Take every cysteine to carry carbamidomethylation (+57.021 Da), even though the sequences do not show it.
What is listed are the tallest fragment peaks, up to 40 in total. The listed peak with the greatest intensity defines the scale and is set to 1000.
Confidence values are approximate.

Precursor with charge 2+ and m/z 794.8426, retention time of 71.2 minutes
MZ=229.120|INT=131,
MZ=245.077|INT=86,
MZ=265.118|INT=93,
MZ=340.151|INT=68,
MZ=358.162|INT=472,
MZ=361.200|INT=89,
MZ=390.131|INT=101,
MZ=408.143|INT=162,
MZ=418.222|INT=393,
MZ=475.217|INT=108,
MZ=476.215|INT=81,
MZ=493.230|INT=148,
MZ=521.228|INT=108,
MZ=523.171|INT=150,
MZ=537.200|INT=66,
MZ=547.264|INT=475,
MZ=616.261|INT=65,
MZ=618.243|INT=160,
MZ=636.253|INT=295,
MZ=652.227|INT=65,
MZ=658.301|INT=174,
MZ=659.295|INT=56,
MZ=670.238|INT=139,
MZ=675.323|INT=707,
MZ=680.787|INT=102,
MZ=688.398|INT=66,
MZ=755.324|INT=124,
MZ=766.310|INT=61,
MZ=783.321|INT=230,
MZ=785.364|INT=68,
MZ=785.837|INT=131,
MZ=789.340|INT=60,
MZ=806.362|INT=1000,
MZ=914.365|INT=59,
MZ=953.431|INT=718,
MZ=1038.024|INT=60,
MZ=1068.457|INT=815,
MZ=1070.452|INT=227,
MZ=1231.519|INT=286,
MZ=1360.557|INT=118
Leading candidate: LDEYDFMQEGWR, 0.99
Mods: none
Elemental formula: C71H97N17O23S
Theoretical neutral mass: 1587.6664 Da
Mass error: +2.7 ppm
Share of listed intensity explained: 87%
Residues the ladder does not order: L1-D2, W11-R12
Annotated peaks:
806.362 y6
1068.457 y8
953.431 y7
675.323 y5
547.264 y4
358.162 b3
418.222 y3
636.253 b5
1231.519 y9
783.321 b6
658.301 y5-NH3
408.143 internal DEY
618.243 b5-H2O
523.171 internal DEYD
493.230 a4
229.120 b2
785.837 parent-H2O^2
755.324 a6
1360.557 y10
521.228 b4
680.787 y10^2
390.131 internal DEY-H2O
361.200 y2
245.077 internal DE
340.151 b3-H2O
616.261 y9^2
789.340 y6-NH3
914.365 b7

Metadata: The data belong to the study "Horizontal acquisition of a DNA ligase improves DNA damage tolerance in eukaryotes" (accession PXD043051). The biological material was derived from Adineta vaga. The sample: material: whole animal soluble protein extract. Enzymatic digestion was performed using trypsin. Data were collected on timsTOF Pro.